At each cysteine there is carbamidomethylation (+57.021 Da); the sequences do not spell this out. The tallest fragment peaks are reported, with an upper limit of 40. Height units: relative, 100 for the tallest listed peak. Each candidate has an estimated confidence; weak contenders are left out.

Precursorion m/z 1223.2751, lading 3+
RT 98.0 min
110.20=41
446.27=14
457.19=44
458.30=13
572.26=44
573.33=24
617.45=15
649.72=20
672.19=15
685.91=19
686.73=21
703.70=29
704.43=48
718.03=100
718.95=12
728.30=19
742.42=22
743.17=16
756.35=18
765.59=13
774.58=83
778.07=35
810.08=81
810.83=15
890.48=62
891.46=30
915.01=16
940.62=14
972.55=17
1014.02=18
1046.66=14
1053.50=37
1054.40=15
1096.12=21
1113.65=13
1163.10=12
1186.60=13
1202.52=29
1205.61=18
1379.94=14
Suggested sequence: RGQDDAIM(ox)EQHHIAPIDM(ox)VVVNLYPFAETVAR
Posterior probability: 90%
Other candidates: n/a
Molecular formula: C160H251N45O50S2
Theoretical neutral mass: 3666.7923 Da
Mass error: +3.0 ppm
Intensity explained: 60%
Peak assignments: y4 at 446.27; y8 at 890.48; y9 at 1053.50; y21++ at 1186.60; b4 at 457.19; b5 at 572.26; b7 at 756.35; b11++ at 649.72; b12++ at 718.03; b13++ at 774.58; b14++ at 810.08; b16++ at 915.01; b17++ at 972.55; a7 at 728.30; immonium H at 110.20; b4 isotope at 458.30; y8 isotope at 891.46; y9 isotope at 1054.40

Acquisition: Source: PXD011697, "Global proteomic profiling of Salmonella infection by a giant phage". organism=Salmonella phage SPN3US. Sample details: material: cells; medium: M9CA medium with glucose. The sample was digested using trypsin. Measurements were performed with Orbitrap Fusion Lumos as the instrument. Fragment m/z values are accurate only to about 0.5.